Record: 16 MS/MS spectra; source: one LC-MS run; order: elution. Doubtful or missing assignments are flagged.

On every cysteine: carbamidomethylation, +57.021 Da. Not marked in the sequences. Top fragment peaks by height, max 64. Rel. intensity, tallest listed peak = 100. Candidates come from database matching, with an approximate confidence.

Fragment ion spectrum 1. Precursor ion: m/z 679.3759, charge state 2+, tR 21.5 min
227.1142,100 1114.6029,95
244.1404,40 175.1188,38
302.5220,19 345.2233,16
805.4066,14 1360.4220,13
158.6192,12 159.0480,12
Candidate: SRPLVETTEGIR [highly likely]
Modifications: none; Calculated mass: 1356.7361 Da; Residues the ladder does not order: S1-R2, P3-V5, E6-E9, G10-I11
Fragment assignments: y1 = 175.1188 | y3 = 345.2233 | y7 = 805.4066 | y10 = 1114.6029 | b2 = 244.1404 | b2-NH3 = 227.1142

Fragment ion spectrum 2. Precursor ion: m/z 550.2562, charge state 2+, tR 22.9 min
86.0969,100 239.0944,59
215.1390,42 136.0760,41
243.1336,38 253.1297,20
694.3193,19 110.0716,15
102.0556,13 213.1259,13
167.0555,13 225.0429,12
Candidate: IEYPENTPH [highly likely]
Modifications: none; Calculated mass: 1098.4982 Da; Residues the ladder does not order: I1-E2, P4-T7, P8-H9
Fragment assignments: y2 = 253.1297 | y6 = 694.3193 | b2 = 243.1336 | a2 = 215.1390 | L/I immonium = 86.0969 | E immonium = 102.0556 | H immonium = 110.0716 | Y immonium = 136.0760

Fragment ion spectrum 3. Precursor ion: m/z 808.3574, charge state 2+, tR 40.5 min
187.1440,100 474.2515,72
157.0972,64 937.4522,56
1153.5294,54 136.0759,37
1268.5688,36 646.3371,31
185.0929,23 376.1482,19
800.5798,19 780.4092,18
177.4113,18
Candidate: SPYDSEQYATPAMR [highly likely]
Modifications: none; Calculated mass: 1614.6984 Da; Residues the ladder does not order: S1-P2, S5-E6, Q7-Y8, A9-T10, P11-R14
Fragment assignments: y4 = 474.2515 | y6 = 646.3371 | y8 = 937.4522 | y10 = 1153.5294 | y11 = 1268.5688 | b2 = 185.0929 | a2 = 157.0972 | Y immonium = 136.0759

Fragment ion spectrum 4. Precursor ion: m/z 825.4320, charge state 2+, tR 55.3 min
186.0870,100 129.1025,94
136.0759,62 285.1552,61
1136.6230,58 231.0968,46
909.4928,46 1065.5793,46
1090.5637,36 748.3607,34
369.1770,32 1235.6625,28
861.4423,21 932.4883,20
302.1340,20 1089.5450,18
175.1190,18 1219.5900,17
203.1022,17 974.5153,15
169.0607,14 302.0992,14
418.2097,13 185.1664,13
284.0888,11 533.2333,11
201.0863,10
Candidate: EGDIVAGVIQQGPNPR [highly likely]
Modifications: none; Calculated mass: 1648.8533 Da; Residues the ladder does not order: E1-D3, I4-V5, G7-V8, I9-P15
Fragment assignments: y1 = 175.1190 | y8 = 909.4928 | y10 = 1065.5793 | y11 = 1136.6230 | b3 = 302.0992 | b2-H2O = 169.0607 | b3-H2O = 284.0888

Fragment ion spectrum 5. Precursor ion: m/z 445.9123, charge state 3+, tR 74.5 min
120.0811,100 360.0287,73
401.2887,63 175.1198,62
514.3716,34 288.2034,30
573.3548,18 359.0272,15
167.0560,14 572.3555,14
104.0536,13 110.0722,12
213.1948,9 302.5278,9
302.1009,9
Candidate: MTHFGTFLLLR [highly likely]
Modifications: none; Calculated mass: 1334.7169 Da; Residues the ladder does not order: M1-F7
Fragment assignments: y1 = 175.1198 | y2 = 288.2034 | y3 = 401.2887 | y4 = 514.3716 | M immonium = 104.0536 | H immonium = 110.0722 | F immonium = 120.0811

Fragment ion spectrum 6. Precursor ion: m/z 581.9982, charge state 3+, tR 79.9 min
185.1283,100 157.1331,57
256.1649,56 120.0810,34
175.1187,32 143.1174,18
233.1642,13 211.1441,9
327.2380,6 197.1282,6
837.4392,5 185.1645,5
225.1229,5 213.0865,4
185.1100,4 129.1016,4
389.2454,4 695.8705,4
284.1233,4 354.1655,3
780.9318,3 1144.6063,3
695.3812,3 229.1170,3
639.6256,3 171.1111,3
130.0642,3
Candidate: LAAVPDALRGYVETLR [highly likely]
Modifications: none; Calculated mass: 1742.9679 Da; Residues the ladder does not order: L1-A2, P5-R9, G10-E13, T14-L15
Fragment assignments: y1 = 175.1187 | y3 = 389.2454 | y7 = 837.4392 | y12++ = 695.3812 | b2 = 185.1283 | b3 = 256.1649 | a2 = 157.1331 | AV-CO internal = 143.1174 | AV internal = 171.1111 | VP internal = 197.1282 | PD internal = 213.0865 | VE internal = 229.1170 | PDA internal = 284.1233

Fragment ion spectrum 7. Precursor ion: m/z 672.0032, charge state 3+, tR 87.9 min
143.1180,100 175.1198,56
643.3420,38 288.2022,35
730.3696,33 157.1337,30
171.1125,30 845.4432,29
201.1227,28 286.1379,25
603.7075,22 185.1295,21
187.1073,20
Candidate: AVDLLNDDLTDVSPEEIR [highly likely]
Modifications: none; Calculated mass: 2012.9902 Da; Residues the ladder does not order: A1-V2, L4-V12, P14-E16
Fragment assignments: y1 = 175.1198 | y2 = 288.2022 | y5 = 643.3420 | y6 = 730.3696 | b2 = 171.1125 | b3 = 286.1379 | a2 = 143.1180 | VS internal = 187.1073

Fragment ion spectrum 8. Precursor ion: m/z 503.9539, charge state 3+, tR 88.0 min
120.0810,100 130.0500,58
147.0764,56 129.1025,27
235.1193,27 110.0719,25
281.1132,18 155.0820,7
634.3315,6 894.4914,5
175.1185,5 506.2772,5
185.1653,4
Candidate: HPSLAQIFKEVIQ [highly likely]
Modifications: none; Calculated mass: 1508.8351 Da; Residues the ladder does not order: H1-P2, S3-A5, I7-F8, K9-I12
Fragment assignments: y1 = 147.0764 | b2 = 235.1193 | b5 = 506.2772 | b6 = 634.3315 | b8 = 894.4914 | y1-NH3 = 130.0500 | H immonium = 110.0719 | F immonium = 120.0810

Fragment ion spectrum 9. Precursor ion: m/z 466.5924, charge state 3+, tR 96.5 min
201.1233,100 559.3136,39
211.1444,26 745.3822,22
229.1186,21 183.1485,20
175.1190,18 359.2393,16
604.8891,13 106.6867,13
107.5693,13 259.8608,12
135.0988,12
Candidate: DITPLLADAEALR [highly likely]
Modifications: none; Calculated mass: 1396.7562 Da; Residues the ladder does not order: D1-I2, T3-L6, A7-D8, A9-E10, A11-L12
Fragment assignments: y1 = 175.1190 | y3 = 359.2393 | y5 = 559.3136 | y7 = 745.3822 | b2 = 229.1186 | a2 = 201.1233 | PL-CO internal = 183.1485 | PL internal = 211.1444

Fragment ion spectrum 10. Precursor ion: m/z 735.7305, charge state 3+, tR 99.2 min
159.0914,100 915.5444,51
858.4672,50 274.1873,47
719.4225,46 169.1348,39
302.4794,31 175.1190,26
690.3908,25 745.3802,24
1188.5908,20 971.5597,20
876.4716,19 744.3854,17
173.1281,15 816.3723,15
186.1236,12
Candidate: RAYVVTWIDDAPVGVFLQR [highly likely]
Modifications: none; Calculated mass: 2204.1742 Da; Residues the ladder does not order: R1-V4, V5-T6, I8-A11, P12-V13, G14-Q18
Fragment assignments: y1 = 175.1190 | y6 = 719.4225 | y8 = 915.5444 | y15++ = 858.4672 | b6 = 690.3908 | b7 = 876.4716 | b8-H2O = 971.5597 | W immonium = 159.0914

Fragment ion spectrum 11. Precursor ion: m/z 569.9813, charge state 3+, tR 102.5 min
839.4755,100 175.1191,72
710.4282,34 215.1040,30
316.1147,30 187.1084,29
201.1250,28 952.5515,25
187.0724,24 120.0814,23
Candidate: VDIDAELLELALTHR [highly likely]
Modifications: none; Calculated mass: 1706.9203 Da; Residues the ladder does not order: V1-D2, I3-L7, L10-H14
Fragment assignments: y1 = 175.1191 | y6 = 710.4282 | y7 = 839.4755 | y8 = 952.5515 | b2 = 215.1040 | a2 = 187.1084 | DA internal = 187.0724 | DAE internal = 316.1147

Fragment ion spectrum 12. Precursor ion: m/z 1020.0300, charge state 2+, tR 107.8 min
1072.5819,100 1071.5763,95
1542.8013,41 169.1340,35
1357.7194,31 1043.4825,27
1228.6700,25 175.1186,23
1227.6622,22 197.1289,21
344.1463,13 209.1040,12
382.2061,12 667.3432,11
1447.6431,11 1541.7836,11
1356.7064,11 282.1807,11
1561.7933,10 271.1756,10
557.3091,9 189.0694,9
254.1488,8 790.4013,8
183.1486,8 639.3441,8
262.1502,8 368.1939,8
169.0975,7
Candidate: MGLPVGQEGVPAIMWLNAR [highly likely]
Modifications: none; Calculated mass: 2038.0492 Da; Residues the ladder does not order: M1-G2, L3-V5, G6-Q7, G9-V10, P11-I13, M14-A18
Fragment assignments: y1 = 175.1186 | y6 = 790.4013 | y9 = 1071.5763 | y11 = 1227.6622 | y12 = 1356.7064 | y14 = 1541.7836 | b2 = 189.0694 | PVG internal = 254.1488 | PAI internal = 282.1807 | PVGQ internal = 382.2061 | y9 13C = 1072.5819 | y11 13C = 1228.6700

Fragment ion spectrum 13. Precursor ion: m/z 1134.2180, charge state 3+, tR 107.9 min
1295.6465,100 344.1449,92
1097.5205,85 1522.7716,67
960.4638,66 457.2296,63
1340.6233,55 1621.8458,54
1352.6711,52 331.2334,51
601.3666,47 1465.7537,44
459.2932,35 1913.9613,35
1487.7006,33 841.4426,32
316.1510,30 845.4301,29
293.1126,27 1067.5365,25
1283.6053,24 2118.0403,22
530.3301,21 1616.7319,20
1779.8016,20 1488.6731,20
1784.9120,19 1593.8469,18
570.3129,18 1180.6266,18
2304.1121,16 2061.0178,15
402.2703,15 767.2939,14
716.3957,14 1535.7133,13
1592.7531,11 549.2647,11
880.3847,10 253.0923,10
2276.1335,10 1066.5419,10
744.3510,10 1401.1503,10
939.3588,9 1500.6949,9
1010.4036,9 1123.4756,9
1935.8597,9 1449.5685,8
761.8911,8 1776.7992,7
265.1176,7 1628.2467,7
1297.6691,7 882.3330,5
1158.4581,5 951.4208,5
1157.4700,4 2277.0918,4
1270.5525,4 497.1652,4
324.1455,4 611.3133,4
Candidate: (+42.01)-SDVLIDRPELDGLGVYEFGWHDEDAAGAIAK [almost certain]
Modifications: acetylation on the N-terminus; Calculated mass: 3399.6259 Da; Residues the ladder does not order: S1-V3, D6-R7, P8-E9, I29-K31
Fragment assignments: y3 = 331.2334 | y4 = 402.2703 | y5 = 459.2932 | y6 = 530.3301 | y7 = 601.3666 | y8 = 716.3957 | y9 = 845.4301 | y10 = 960.4638 | y11 = 1097.5205 | y11++ = 549.2647 | y12 = 1283.6053 | y13 = 1340.6233 | y14 = 1487.7006 | y14++ = 744.3510 | y15 = 1616.7319 | y16 = 1779.8016 | b3 = 344.1449 | b4 = 457.2296 | b5 = 570.3129 | b7 = 841.4426 | b9 = 1067.5365 | b10 = 1180.6266 | b11 = 1295.6465 | b12 = 1352.6711 | b13 = 1465.7537 | b14 = 1522.7716 | b14++ = 761.8911 | b15 = 1621.8458 | b16 = 1784.9120 | b17 = 1913.9613 | b18 = 2061.0178 | b19 = 2118.0403 | b20 = 2304.1121 | b28++ = 1535.7133 | a3 = 316.1510 | a15 = 1593.8469 | a20 = 2276.1335 | HD internal = 253.0923 | YE-CO internal = 265.1176 | YE internal = 293.1126 | WH internal = 324.1455 | HDED internal = 497.1652

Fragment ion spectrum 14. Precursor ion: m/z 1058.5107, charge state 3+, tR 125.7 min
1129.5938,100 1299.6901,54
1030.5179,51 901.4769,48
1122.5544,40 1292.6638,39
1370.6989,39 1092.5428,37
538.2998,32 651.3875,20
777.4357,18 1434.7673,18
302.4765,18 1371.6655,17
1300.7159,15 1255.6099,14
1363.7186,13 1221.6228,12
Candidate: AQILDHVWEYDFNGDAGIVESYISYLR [highly likely]
Modifications: none; Calculated mass: 3172.5142 Da; Residues the ladder does not order: A1-V7, W8-E9, D11-A16, G17-I18, S21-Y22, S24-R27
Fragment assignments: y4 = 538.2998 | y5 = 651.3875 | y7 = 901.4769 | y8 = 1030.5179 | y9 = 1129.5938 | y11 = 1299.6901 | b7 = 777.4357 | b9 = 1092.5428 | b10 = 1255.6099

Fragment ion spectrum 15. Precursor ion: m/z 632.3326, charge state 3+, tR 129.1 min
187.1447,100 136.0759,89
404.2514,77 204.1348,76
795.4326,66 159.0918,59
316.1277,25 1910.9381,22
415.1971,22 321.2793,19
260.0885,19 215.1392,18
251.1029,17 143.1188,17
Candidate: TLWEVVSDGLDYITVGK [highly likely]
Modifications: none; Calculated mass: 1893.9724 Da; Residues the ladder does not order: T1-L2, W3-L10, D11-I13, T14-V15, G16-K17
Fragment assignments: y2 = 204.1348 | y4 = 404.2514 | y7 = 795.4326 | b2 = 215.1392 | a2 = 187.1447 | SDG internal = 260.0885 | WE internal = 316.1277 | WEV internal = 415.1971 | Y immonium = 136.0759 | W immonium = 159.0918

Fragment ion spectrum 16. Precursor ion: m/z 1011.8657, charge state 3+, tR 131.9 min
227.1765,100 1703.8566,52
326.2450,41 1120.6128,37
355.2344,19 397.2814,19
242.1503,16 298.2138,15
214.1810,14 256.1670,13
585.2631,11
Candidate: LLVAALDSELSAFPEELDGFDRLVTGAGK [about even]
Fragment assignments: y11 = 1120.6128 | y16 = 1703.8566 | b2 = 227.1765 | b3 = 326.2450 | b4 = 397.2814 | VAA internal = 242.1503 | AAL internal = 256.1670 | LVAA internal = 355.2344

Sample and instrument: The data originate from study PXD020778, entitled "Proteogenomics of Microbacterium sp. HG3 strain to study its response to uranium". organism=Microbacterium sp. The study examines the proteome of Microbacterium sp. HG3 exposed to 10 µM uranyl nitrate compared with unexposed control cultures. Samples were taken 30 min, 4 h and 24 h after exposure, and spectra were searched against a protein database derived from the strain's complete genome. Protease used: trypsin. Spectrometer: Q Exactive HF.